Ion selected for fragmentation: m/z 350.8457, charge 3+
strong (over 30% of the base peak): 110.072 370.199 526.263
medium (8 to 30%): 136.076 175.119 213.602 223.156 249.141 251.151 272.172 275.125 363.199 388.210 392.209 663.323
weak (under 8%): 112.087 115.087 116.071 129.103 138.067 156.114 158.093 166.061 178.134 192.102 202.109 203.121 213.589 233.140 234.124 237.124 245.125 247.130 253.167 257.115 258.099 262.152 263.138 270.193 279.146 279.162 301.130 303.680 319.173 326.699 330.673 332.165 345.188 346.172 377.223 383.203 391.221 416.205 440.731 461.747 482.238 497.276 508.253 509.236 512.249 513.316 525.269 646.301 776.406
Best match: HHLHYTSR (secure)
Elemental formula: C46H67N17O12 | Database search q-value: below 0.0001 | Protein's organism: Homo sapiens | Measured neutral mass: 1049.515 Da | Order taken from the database: none
Annotated peaks: H immonium 110.072; y4 526.263; b3-H2O 370.199; Y immonium 136.076; y3 363.199; b2 275.125; y5 663.323; int. HL 251.151; y1 175.119; int. HL-CO 223.156; b3 388.210; y6 776.406; y2 262.152; y5(2+) 332.165; y4-H2O 508.253; y1-NH3 158.093; y2-NH3 245.125; b4 525.269; int. HY 301.130; b4(2+) 263.138; R-NH3 immonium 112.087; a2 247.130; y3-H2O 345.188; a4 497.276; b2(2+) 138.067; y4-NH3 509.236; y5-NH3 646.301; b2-H2O 257.115; y3-NH3 346.172

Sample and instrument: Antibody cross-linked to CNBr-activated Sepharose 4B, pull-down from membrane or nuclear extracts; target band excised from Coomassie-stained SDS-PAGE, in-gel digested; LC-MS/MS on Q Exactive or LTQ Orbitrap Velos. Experimental condition: material: SDS-PAGE gel band of immunoprecipitate; treatment: immunoprecipitation with monoclonal antibody; extract: antibody pull-down, in-gel digest. Proteins were subjected to digestion with trypsin. Ions fragmented via HCD.